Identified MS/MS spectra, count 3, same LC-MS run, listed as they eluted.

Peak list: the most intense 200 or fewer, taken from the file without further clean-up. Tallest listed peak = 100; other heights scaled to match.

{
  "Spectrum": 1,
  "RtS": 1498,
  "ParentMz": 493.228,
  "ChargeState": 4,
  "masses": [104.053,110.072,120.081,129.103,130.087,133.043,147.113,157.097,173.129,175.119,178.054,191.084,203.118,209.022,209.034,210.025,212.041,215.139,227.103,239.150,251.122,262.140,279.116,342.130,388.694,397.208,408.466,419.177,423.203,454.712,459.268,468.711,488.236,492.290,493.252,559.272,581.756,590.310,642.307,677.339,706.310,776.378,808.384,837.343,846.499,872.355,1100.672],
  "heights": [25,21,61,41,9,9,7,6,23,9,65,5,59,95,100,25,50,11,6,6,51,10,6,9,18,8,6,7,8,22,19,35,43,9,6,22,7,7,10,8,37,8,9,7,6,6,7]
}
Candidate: VRPHGGGDC(+57.02)PEMSMQGVR (90%)
Share of listed intensity explained: 24%
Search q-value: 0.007
Protein match: VWFA domain-containing protein (BOX15_Mlig000015g3, A0A267E224)
Location: 361-378
Organism: Macrostomum lignano
Measured neutral mass: 1968.883 Da
What each peak is:
175.119 y1
459.268 y4
590.310 y5
677.339 y6
808.384 y7
776.378 b8
388.694 b8^2
468.711 b9^2
581.756 b11^2
239.150 b2-NH3
120.081 b2-NH3^2
104.053 imm. M
110.072 imm. H
133.043 imm. C(cam)

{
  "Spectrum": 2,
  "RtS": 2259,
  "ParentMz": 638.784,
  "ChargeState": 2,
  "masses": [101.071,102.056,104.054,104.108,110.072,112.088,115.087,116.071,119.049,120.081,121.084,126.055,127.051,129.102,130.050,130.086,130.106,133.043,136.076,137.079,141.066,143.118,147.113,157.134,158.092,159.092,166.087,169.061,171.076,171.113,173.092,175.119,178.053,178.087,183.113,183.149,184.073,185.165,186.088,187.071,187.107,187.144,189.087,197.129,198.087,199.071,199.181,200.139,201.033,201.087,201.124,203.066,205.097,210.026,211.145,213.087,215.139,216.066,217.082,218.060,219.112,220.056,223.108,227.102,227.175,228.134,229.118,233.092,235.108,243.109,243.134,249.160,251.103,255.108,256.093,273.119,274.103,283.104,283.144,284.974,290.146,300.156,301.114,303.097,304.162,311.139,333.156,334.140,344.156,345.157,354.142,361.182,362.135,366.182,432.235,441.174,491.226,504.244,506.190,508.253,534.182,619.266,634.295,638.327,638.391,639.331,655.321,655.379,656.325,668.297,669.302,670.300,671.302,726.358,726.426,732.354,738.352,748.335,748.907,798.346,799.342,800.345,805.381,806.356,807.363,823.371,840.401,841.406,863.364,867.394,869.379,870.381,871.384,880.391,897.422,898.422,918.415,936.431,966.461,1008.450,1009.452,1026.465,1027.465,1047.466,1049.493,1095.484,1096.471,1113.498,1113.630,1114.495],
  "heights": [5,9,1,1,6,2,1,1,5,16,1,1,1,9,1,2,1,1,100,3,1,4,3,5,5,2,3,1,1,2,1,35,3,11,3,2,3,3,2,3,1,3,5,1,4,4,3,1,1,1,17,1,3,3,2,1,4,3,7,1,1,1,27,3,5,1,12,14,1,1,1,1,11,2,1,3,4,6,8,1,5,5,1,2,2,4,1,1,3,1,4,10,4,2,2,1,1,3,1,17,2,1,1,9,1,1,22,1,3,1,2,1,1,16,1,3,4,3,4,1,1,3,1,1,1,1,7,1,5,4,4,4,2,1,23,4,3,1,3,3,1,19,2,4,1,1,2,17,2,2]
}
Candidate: YSEGNAFFADR (99%)
Share of listed intensity explained: 62%
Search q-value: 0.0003
Measured neutral mass: 1275.553 Da
What each peak is:
175.119 y1
290.146 y2
361.182 y3
508.253 y4
655.321 y5
726.358 y6
840.401 y7
897.422 y8
1026.465 y9
1113.498 y10
251.103 b2
158.092 y1-NH3
273.119 y2-NH3
344.156 y3-NH3
491.226 y4-NH3
823.371 y7-NH3
880.391 y8-NH3
1008.450 y9-H2O
1095.484 y10-H2O
1096.471 y10-NH3
233.092 b2-H2O
362.135 b3-H2O
534.182 b5-NH3
223.108 a2
169.061 internal EG-H2O
186.088 internal NA
187.071 internal EG
189.087 internal SE-CO
199.071 internal SE-H2O
217.082 internal SE
219.112 internal AF
243.109 internal GNA
256.093 internal SEG-H2O
274.103 internal SEG
283.104 internal EGN-H2O
301.114 internal EGN
333.156 internal NAF
334.140 internal FAD
366.182 internal AFF
102.056 imm. E
112.088 imm. R-NH3
120.081 imm. F
136.076 imm. Y
121.084 imm. F M+1
137.079 imm. Y M+1
345.157 y3-NH3 M+1
656.325 y5 M+1
841.406 y7 M+1
898.422 y8 M+1
1009.452 y9-H2O M+1
1027.465 y9 M+1
1114.495 y10 M+1

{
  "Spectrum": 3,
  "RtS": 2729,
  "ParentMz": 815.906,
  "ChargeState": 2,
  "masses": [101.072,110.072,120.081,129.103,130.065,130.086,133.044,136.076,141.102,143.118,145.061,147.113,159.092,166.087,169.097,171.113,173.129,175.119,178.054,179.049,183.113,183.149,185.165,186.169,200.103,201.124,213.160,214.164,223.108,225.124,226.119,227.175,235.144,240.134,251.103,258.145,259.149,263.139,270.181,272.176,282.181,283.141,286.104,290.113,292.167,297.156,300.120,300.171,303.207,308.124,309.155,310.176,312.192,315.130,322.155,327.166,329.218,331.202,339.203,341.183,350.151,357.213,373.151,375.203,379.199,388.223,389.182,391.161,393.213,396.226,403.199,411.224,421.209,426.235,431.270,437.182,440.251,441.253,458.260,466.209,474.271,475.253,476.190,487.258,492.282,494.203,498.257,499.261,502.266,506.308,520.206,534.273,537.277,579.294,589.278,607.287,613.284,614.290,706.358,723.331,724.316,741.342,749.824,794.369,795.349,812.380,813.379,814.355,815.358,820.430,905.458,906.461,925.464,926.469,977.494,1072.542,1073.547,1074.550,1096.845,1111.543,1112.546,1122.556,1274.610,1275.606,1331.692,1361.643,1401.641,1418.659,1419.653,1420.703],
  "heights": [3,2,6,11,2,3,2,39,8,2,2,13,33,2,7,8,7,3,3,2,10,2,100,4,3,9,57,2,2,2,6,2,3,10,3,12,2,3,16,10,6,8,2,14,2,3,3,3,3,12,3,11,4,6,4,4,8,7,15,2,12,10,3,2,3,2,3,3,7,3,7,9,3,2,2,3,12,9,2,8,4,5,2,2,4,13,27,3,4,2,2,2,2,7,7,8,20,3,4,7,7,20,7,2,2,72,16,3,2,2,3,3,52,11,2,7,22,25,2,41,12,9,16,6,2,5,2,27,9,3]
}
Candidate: VLGSYWIAQDSTYK (90%)
Share of listed intensity explained: 72%
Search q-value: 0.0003
Measured neutral mass: 1629.797 Da
What each peak is:
147.113 y1
310.176 y2
411.224 y3
498.257 y4
613.284 y5
741.342 y6
812.380 y7
925.464 y8
1111.543 y9
1274.610 y10
1361.643 y11
1418.659 y12
213.160 b2
270.181 b3
357.213 b4
706.358 b6
129.103 y1-H2O
130.086 y1-NH3
292.167 y2-H2O
393.213 y3-H2O
723.331 y6-H2O
724.316 y6-NH3
794.369 y7-H2O
795.349 y7-NH3
1401.641 y12-NH3
339.203 b4-H2O
502.266 b5-H2O
185.165 a2
329.218 a4
143.118 internal LG-CO
145.061 internal GS
171.113 internal LG
200.103 internal AQ
223.108 internal SY-CO
240.134 internal LGS-H2O
251.103 internal SY
258.145 internal LGS
272.176 internal WI-CO
290.113 internal GSY-H2O
300.171 internal WI
308.124 internal GSY
315.130 internal AQD
322.155 internal YW-CO
350.151 internal YW
421.209 internal LGSY
437.182 internal SYW
494.203 internal GSYW
534.273 internal YWIA
101.072 imm. Q
136.076 imm. Y
159.092 imm. W
186.169 a2 M+1
214.164 b2 M+1
259.149 internal LGS M+1
499.261 y4 M+1
614.290 y5 M+1
813.379 y7 M+1
926.469 y8 M+1
1112.546 y9 M+1
1275.606 y10 M+1
1419.653 y12 M+1

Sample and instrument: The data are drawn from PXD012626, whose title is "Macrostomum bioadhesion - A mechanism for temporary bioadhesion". Source species: Macrostomum lignano. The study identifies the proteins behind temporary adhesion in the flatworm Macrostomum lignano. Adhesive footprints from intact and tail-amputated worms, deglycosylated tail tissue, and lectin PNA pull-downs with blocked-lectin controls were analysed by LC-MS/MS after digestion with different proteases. Sample conditions: strain: DV1; material: tail tissue; extract: deglycosylated. The sample was digested using trypsin. The instrument in this experiment was Q Exactive; ions were fragmented by HCD.